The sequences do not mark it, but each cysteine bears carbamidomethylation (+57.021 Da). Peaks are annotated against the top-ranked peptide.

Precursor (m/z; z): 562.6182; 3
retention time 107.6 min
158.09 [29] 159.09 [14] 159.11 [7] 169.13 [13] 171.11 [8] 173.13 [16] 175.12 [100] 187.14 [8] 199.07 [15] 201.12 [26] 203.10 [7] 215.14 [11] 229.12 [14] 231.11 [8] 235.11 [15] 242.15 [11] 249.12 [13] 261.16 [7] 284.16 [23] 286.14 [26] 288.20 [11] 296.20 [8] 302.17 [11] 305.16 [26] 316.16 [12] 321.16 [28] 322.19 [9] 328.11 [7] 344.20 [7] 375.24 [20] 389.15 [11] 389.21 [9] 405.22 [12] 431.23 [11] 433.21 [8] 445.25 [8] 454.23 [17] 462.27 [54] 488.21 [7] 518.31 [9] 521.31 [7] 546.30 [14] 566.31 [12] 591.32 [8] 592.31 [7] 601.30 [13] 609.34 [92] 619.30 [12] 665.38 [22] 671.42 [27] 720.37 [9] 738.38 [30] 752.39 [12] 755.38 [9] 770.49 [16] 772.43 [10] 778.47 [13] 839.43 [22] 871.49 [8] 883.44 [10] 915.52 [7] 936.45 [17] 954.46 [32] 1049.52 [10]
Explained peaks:
175.12,y1
288.20,y2
375.24,y3
462.27,y4
609.34,y5
738.38,y6
839.43,y7
954.46,y8
171.11,b2
286.14,b3
619.30,b6
158.09,y1-NH3
445.25,y4-NH3
592.31,y5-NH3
720.37,y6-H2O
936.45,y8-H2O
1049.52,y9-H2O
601.30,b6-H2O
591.32,a6
173.13,internal SI-CO
201.12,internal SI
229.12,internal ID
235.11,internal FS
Ranking:
- LGDFSVIDTEFSSIR (confidence 99%)
PTMs: none
Formula: C75H116N18O26
Bond coverage: 11 of 14
Stretches of unproven order: L1-G2, F4-V6

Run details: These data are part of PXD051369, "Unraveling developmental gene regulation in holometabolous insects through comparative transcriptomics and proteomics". Taxonomy: Bombyx mori. The sample: material: whole animal; time: egg, freshly laid (white); stage: egg. The proteins were cleaved with trypsin. The spectra come from Orbitrap Exploris 480, and fragmentation was by HCD.